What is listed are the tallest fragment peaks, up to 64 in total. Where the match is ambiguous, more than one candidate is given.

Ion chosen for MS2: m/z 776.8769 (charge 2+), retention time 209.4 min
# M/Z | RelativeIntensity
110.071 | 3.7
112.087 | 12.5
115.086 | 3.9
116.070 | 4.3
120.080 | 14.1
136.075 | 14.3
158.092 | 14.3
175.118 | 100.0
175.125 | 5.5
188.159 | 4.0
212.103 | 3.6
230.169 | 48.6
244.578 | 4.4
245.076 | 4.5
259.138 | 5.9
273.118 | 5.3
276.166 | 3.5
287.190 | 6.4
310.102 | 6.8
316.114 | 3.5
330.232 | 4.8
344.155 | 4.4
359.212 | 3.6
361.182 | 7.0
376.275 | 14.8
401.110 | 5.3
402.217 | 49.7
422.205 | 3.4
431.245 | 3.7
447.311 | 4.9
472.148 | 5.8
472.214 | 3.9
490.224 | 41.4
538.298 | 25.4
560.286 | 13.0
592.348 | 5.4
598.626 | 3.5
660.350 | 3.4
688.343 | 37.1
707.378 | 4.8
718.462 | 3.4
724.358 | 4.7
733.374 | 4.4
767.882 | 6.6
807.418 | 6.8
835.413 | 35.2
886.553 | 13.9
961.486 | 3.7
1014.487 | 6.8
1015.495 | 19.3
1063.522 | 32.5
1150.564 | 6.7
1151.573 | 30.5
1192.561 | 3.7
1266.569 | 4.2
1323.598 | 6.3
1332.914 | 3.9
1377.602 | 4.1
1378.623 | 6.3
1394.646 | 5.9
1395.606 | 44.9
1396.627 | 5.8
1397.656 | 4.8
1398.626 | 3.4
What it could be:
1) [+229.1629]-GGSEQFIDEADR - 0.99
Elemental formula: C62[13C]4H102N17[15N]O25 | Monoisotopic mass: 1551.7368 Da | Matched intensity: 52% | Bond coverage: 8 of 11 | Protein's organism: Chlamydomonas reinhardtii | Precursor neutral mass: 1551.739 Da
Matched peaks:
mz,ion
112.087,imm. R-NH3
120.080,imm. F
158.092,y1-NH3
175.118,y1
230.169,whole tag
245.076,int(DE)
273.118,y2-NH3
287.190,b1
316.114,int(DEA)
344.155,y3-NH3
361.182,y3
431.245,b3
472.214,y4-H2O
490.224,y4
560.286,b4
660.350,a5
688.343,b5
807.418,a6
835.413,b6
1063.522,b8
1192.561,b9
1378.623,b11

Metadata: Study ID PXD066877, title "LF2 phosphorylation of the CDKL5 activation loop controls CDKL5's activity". Sampled organism(s): Chlamydomonas reinhardtii. Sample conditions: method: TMT 6-plex, Q Exactive Plus. Peptides were produced with trypsin as the protease. Tandem mass spectra were obtained by HCD.